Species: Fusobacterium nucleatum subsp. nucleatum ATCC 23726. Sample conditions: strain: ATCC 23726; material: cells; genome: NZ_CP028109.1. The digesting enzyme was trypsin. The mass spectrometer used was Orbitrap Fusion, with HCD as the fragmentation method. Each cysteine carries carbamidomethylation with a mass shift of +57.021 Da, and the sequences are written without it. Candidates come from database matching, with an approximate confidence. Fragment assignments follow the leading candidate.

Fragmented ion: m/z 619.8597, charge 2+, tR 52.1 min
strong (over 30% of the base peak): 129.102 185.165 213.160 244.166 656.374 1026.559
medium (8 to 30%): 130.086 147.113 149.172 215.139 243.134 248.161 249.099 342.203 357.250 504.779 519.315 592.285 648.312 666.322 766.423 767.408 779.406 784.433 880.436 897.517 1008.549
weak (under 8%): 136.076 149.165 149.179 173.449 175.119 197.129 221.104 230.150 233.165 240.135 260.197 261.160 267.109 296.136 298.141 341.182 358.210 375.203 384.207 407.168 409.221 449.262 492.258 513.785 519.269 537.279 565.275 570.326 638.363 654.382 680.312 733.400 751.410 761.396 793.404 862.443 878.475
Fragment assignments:
147.113  y1
248.161  y2
519.315  y5
656.374  y6
784.433  y7
897.517  y8
449.262  y8²⁺
1026.559  y9
513.785  y9²⁺
570.326  y10²⁺
213.160  b2
342.203  b3
878.475  b8
129.102  y1-H2O
130.086  y1-NH3
230.150  y2-H2O
638.363  y6-H2O
766.423  y7-H2O
767.408  y7-NH3
384.207  y7-NH3²⁺
1008.549  y9-H2O
504.779  y9-H2O²⁺
185.165  a2
197.129  TI-H2O internal
215.139  TI internal
243.134  IE internal
296.136  HGT internal
409.221  HGTI internal
Top hit: VIEIQHGTITK
Confidence: 99%
Chemical formula: C55H95N15O17 | Theoretical neutral mass: 1237.7030 Da | Mass error: +1.5 ppm | Share of listed intensity explained: 67% | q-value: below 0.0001 | From protein: Capsule polysaccharide biosynthesis protein (HMPREF0397_1949, D5RFG4) | Position in protein: 249-259 | Species: Fusobacterium nucleatum